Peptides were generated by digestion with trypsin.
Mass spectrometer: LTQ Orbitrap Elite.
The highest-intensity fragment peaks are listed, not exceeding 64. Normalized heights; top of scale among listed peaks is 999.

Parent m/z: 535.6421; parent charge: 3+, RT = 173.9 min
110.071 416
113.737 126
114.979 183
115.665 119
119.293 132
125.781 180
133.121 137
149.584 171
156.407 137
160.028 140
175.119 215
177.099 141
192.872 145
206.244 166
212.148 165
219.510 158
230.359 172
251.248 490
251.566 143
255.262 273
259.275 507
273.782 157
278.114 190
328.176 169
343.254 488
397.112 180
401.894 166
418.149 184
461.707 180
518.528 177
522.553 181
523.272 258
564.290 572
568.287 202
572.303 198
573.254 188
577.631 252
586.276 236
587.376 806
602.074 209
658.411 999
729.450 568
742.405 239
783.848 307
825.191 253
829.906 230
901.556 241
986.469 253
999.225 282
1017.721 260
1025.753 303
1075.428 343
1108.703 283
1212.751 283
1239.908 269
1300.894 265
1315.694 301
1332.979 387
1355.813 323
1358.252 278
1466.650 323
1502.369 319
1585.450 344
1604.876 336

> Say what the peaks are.
175.119 [y1+] | 564.290 [y5+] | 343.254 [b1+] | 587.376 [b3+] | 658.411 [b4+] | 729.450 [b5+]

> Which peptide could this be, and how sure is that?
(tmt)-LPFAAAQIGNAFR, probability 0.99